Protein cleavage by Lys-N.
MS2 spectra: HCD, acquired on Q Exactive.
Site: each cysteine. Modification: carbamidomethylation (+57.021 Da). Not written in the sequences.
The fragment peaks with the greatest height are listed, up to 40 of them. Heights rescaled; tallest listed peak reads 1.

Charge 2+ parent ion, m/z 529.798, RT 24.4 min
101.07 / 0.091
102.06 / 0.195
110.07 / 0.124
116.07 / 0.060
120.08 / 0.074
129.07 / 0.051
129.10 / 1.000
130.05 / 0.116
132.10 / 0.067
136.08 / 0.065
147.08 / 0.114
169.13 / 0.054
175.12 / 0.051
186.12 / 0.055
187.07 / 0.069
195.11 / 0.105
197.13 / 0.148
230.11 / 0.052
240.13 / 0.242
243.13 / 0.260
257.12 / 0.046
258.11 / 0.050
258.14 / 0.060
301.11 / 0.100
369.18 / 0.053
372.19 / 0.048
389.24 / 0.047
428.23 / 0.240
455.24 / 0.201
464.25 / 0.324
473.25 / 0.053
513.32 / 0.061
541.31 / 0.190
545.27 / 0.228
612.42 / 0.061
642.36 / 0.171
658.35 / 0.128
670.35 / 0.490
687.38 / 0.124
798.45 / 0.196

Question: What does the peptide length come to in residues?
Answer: The peptide has 9 residues.

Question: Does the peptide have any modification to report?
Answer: No, none.

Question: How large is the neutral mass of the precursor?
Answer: The value is 1057.581 Da, the product of (m/z − 1.00728) and 2.

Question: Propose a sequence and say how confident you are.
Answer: RAAEIEKEL
How sure: 99%
Not ruled out: none close

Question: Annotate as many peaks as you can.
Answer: imm E at 102.06, y1 at 132.10, y2-H2O at 243.13, y3 at 389.24, b4 at 428.23, b8-H2O^2 at 455.24, b8^2 at 464.25, a5 at 513.32, b5 at 541.31, a6 at 642.36, b6 at 670.35, b7 at 798.45

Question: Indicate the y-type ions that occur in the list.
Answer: y1 and y3.

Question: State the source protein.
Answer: alanine transaminase (A0A1I8GBC8), residues 35 to 43; it is shared, with other genes numbering 3.

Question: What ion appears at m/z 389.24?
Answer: The m/z 389.24 peak is y3, meaning the last 3 residues (KEL), charge 1+.